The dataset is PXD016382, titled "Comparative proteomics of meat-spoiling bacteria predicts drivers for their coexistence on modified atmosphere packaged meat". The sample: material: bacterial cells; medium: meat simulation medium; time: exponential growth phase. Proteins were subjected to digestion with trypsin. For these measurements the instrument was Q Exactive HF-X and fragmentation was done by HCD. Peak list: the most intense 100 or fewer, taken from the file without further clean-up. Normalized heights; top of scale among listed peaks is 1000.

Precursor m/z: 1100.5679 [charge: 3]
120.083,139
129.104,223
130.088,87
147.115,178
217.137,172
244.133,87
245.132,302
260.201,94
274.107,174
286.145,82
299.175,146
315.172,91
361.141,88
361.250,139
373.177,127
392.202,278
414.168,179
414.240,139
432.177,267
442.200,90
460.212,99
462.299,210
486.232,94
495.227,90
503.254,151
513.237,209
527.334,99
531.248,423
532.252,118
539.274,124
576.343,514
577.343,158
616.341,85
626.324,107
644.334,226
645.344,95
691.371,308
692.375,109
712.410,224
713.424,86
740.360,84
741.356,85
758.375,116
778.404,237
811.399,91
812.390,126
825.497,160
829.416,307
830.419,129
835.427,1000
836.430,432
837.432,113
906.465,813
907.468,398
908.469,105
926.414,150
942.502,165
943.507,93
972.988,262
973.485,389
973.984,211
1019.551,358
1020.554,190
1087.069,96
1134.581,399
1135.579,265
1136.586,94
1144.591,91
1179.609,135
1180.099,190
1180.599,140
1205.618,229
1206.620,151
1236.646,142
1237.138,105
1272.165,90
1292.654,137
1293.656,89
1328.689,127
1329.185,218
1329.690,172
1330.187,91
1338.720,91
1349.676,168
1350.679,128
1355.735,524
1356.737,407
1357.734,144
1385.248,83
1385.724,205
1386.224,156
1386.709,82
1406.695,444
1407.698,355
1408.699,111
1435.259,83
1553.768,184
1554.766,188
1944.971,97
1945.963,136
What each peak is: 147.12 = y1 | 260.20 = y2 | 361.25 = y3 | 462.30 = y4 | 576.34 = y5 | 691.37 = y6 | 778.40 = y7 | 835.43 = y8 | 906.47 = y9 | 1019.55 = y10 | 1134.58 = y11 | 1205.62 = y12 | 1292.65 = y13 | 1349.68 = y14 | 1406.70 = y15 | 1553.77 = y16 | 1944.97 = y19 | 972.99 = y19 2+ | 1179.61 = y23 2+ | 1328.69 = y26 2+ | 432.18 = b5 | 531.25 = b6 | 644.33 = b7 | 758.38 = b8 | 829.42 = b9 | 942.50 = b10 | 1355.74 = b14 | 129.10 = y1-H2O | 130.09 = y1-NH3 | 414.17 = b5-H2O | 513.24 = b6-H2O | 626.32 = b7-H2O | 741.36 = b8-NH3 | 811.40 = b9-H2O | 812.39 = b9-NH3 | 1338.72 = b14-NH3 | 503.25 = a6 | 616.34 = a7 | 217.14 = int PF-CO | 244.13 = int DK | 245.13 = int PF | 274.11 = int SGE | 286.15 = int GEV | 299.18 = int INA | 315.17 = int ADK | 361.14 = int SSGE | 373.18 = int SGEV | 392.20 = int PFF | 414.24 = int ADKV | 539.27 = int PFFF | 120.08 = Imm-F | 532.25 = b6 isotope | 577.34 = y5 isotope | 692.38 = y6 isotope | 830.42 = b9 isotope | 836.43 = y8 isotope | 837.43 = y8 2nd isotope | 907.47 = y9 isotope | 908.47 = y9 2nd isotope | 943.51 = b10 isotope | 973.49 = y19 2+ isotope | 973.98 = y19 2+ 2nd isotope | 1020.55 = y10 isotope | 1135.58 = y11 isotope | 1136.59 = y11 2nd isotope | 1206.62 = y12 isotope | 1293.66 = y13 isotope | 1329.19 = y26 2+ isotope | 1329.69 = y26 2+ 2nd isotope | 1330.19 = y26 2+ 3rd isotope | 1350.68 = y14 isotope | 1356.74 = b14 isotope | 1357.73 = b14 2nd isotope | 1407.70 = y15 isotope | 1408.70 = y15 2nd isotope | 1554.77 = y16 isotope | 1945.96 = y19 isotope
Candidate sequences: {"ASSGEVINAIADKVPFFFGGSADLAGSN(+0.98)NTTIK": "95%"}
Modified residues: deamidation on N28 | Share of listed intensity explained: 86% | Cleavages seen: 23 of 32 | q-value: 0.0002 | From protein: Transketolase (tkt, A0A1D2K664)